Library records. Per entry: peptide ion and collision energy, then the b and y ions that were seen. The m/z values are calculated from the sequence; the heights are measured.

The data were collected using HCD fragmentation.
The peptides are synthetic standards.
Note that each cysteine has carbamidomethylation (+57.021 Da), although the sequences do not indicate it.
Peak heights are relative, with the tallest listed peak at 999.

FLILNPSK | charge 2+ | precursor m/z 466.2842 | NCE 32
147.113	60	y1
234.145	70	y2
261.160	460	b2
331.198	999	y3
374.244	40	b3
445.241	350	y4
558.325	450	y5
671.409	949	y6
784.493	160	y7

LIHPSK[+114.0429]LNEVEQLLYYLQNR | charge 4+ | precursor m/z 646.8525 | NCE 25
175.119	20	y1
209.114	10	y3^2
227.175	20	b2
265.656	50	y4^2
289.162	70	y2
347.188	120	y5^2
364.234	60	b3
417.220	320	y3
428.719	170	y6^2
452.274	20	b7^2
485.261	20	y7^2
501.604	40	b12^3
530.305	440	y4
539.298	20	b13^3
573.817	10	b9^2
576.993	30	b14^3
623.351	20	b10^2
631.347	10	b15^3
687.872	50	b11^2
693.368	559	y5
751.902	559	b12^2
808.444	999	b13^2
841.431	20	y13^2
856.431	739	y6
864.986	639	b14^2
903.541	10	b7
946.517	370	b15^2
969.515	80	y7
1028.049	100	b16^2
1245.695	10	b10

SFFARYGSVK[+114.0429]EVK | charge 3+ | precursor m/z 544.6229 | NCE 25
147.113	10	y1
235.108	130	b2
246.181	30	y2
382.176	10	b3
590.328	20	y9^2
617.362	30	y4
625.846	190	y10^2
699.380	999	y11^2
772.915	30	y12^2

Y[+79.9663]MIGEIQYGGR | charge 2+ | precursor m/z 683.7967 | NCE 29
175.119	40	y1
232.140	20	y2
289.162	120	y3
375.077	360	b2
452.225	150	y4
488.161	60	b3
496.762	60	y9^2
545.183	30	b4
562.282	20	y10^2
580.284	200	y5
693.368	270	y6
822.410	120	y7
879.432	999	y8
992.516	320	y9

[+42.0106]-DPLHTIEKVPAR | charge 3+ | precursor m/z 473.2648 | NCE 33
172.108	100	y3^2
175.119	280	y1
221.642	20	y4^2
246.156	40	y2
255.098	90	b2
285.690	30	y5^2
343.209	999	y3
350.211	20	y6^2
442.277	230	y4
457.277	80	y8^2
505.241	30	b4
525.806	290	y9^2
570.372	140	y5
582.348	120	y10^2
606.288	60	b5
630.875	110	y11^2
699.415	140	y6
812.499	90	y7
848.415	40	b7
913.547	150	y8
1050.605	20	y9

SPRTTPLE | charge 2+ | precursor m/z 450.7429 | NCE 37
148.060	410	y1
185.092	40	b2
261.145	30	y2
272.148	60	b5^2
320.674	100	b6^2
341.193	50	b3
358.197	50	y3
442.241	40	b4
543.289	999	b5
640.341	20	b6
753.425	160	b7

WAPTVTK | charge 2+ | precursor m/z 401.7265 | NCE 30
147.113	110	y1
248.160	280	y2
258.124	170	b2
273.168	260	y5^2
347.229	180	y3
448.277	160	y4
545.329	999	y5
616.366	400	y6

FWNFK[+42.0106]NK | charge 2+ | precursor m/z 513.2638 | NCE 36
147.113	100	y1
261.156	400	y2
334.155	330	b2
431.261	539	y3
448.198	130	b3
578.330	370	y4
692.373	999	y5
878.452	260	y6

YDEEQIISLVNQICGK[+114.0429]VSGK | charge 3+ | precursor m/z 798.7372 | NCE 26
147.113	40	y1
204.134	130	y2
279.098	529	b2
291.166	390	y3
390.235	180	y4
408.140	320	b3
425.216	100	y7^2
481.758	80	y8^2
537.183	240	b4
545.787	50	y9^2
602.809	270	y10^2
632.373	40	y5
652.343	240	y11^2
665.241	380	b5
689.394	300	y6
708.885	170	y12^2
752.401	749	y13^2
778.325	460	b6
808.943	929	y14^2
849.425	999	y7
865.485	480	y15^2
891.409	250	b7
929.514	440	y16^2
962.509	430	y8
978.441	90	b8
994.036	270	y17^2
1058.557	360	y18^2
1090.567	170	y9
1091.526	110	b9
1116.070	230	y19^2
1190.594	80	b10
1204.610	529	y10
1303.679	170	y11
1416.763	30	y12
1432.695	50	b12
1503.795	130	y13
1616.879	30	y14

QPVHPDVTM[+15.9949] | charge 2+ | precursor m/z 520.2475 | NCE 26
166.053	999	y1
267.101	649	y2
366.169	40	y3
456.218	20	y8^2
462.246	20	b4
578.249	190	y5
715.308	40	y6
773.394	40	b7
814.376	30	y7
874.442	80	b8
911.429	20	y8

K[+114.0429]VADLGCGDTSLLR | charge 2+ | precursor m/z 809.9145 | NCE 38
175.119	350	y1
288.203	80	y2
342.214	100	b2
401.287	40	y3
413.251	140	b3
488.319	80	y4
528.278	50	b4
589.367	719	y5
641.362	40	b5
698.383	10	b6
704.394	70	y6
761.415	190	y7
921.446	170	y8
978.467	779	y9
1091.551	819	y10
1206.578	430	y11
1277.615	999	y12
1376.684	190	y13

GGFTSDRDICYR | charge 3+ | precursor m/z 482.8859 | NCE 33
115.050	40	b2
175.119	70	y1
262.119	20	b3
338.182	20	y2
363.166	10	b4
441.716	130	y6^2
498.213	70	y3
499.230	70	y7^2
542.746	480	y8^2
593.269	999	y9^2
611.297	60	y4
666.804	170	y10^2
695.314	10	y11^2
726.324	30	y5

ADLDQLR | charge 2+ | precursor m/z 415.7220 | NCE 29
175.119	240	y1
187.071	290	b2
288.203	140	y2
300.155	20	b3
322.690	50	y5^2
415.182	140	b4
416.262	659	y3
531.289	999	y4
644.373	819	y5
759.400	370	y6

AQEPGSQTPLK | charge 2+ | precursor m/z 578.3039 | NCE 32
147.113	90	y1
200.103	589	b2
260.197	30	y2
329.146	160	b3
357.250	330	y3
414.235	180	y8^2
458.297	130	y4
586.356	50	y5
673.388	50	y6
730.409	140	y7
827.462	999	y8
956.505	220	y9